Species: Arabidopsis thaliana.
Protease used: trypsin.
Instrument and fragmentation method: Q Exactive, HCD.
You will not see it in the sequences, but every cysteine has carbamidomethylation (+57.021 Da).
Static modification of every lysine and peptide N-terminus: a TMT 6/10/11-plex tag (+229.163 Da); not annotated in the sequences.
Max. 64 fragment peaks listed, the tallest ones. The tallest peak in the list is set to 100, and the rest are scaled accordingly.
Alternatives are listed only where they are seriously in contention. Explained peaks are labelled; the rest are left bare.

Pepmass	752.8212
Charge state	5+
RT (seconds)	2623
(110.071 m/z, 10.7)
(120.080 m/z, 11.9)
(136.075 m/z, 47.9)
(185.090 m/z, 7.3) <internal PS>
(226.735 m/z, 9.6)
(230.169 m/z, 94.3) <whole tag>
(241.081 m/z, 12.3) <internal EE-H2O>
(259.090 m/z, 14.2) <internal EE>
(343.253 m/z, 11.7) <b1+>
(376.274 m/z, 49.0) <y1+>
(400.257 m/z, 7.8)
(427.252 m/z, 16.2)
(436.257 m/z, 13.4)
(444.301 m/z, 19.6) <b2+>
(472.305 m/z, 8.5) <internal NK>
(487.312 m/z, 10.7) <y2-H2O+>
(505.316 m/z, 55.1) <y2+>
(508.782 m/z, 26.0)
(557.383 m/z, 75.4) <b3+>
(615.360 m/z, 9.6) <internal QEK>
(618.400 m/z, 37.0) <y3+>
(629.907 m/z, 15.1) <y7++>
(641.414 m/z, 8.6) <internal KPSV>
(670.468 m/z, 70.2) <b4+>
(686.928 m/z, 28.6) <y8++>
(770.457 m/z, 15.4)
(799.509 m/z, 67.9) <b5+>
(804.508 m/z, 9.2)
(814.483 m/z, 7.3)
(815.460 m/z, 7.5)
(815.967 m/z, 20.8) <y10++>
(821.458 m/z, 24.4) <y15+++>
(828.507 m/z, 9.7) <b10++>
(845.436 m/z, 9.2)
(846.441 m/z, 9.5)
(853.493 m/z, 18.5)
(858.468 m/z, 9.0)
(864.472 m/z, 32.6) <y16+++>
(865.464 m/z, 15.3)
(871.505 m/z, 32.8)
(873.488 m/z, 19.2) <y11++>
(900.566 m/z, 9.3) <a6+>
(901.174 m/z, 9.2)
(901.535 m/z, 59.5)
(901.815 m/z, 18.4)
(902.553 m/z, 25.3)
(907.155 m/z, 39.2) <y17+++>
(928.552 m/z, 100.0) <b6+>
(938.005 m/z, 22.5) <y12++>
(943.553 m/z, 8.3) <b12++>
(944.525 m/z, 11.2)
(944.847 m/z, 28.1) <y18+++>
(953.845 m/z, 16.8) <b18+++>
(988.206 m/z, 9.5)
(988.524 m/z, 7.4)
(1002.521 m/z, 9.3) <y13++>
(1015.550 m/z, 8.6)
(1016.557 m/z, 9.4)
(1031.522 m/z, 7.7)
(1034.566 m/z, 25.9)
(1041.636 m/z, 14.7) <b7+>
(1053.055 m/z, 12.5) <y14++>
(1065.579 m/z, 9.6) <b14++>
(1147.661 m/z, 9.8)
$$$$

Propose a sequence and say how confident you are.
1. ITLLEELQEKTEEDEENKPSVIEK (confidence 99%)

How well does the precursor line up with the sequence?
Error in ppm: -4.2 (calculated m/z 752.8243).

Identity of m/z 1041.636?
The ion b7+ accounts for m/z 1041.636: the first 7 residues (ITLLEEL), charge 1+.

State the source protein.
Dehydrin COR47 (COR47, P31168), residues 80 to 103 (other genes whose proteins hold it: 1).